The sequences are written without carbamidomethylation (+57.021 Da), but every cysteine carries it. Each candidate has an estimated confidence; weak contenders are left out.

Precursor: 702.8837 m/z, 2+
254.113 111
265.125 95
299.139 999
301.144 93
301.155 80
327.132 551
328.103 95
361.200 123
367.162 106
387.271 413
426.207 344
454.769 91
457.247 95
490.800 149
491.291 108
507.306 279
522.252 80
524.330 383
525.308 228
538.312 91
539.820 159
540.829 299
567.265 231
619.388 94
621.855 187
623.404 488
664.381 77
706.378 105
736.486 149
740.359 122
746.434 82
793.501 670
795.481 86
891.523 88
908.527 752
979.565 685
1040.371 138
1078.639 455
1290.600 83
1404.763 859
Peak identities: [(387.271, "y3"), (524.330, "y4"), (623.404, "y5"), (736.486, "y6"), (793.501, "y7"), (908.527, "y8"), (454.769, "y8 2+"), (979.565, "y9"), (1078.639, "y10"), (539.820, "y10 2+"), (327.132, "b2"), (426.207, "b3"), (507.306, "y4-NH3"), (299.139, "a2"), (1404.763, "parent")]
Candidate peptides: {"YYVADGLVHIVR": "99%"}
Modifications: none | Elemental formula: C66H101N17O17 | Error: -2.3 ppm | Explained intensity: 70% | Backbone bonds with an ion: 8 of 11 | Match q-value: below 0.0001 | Protein: Toxin RelE2 (relE2, Q9A5D7) | Location: 70-81 | Observed mass: 1403.753 Da

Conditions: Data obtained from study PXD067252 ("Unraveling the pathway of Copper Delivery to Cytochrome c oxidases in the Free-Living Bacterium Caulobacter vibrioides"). Organism of origin: Caulobacter vibrioides NA1000. Conditions of this sample: strain: NA1000; material: whole cells. Digestion protease: trypsin. Instrument | timsTOF Pro.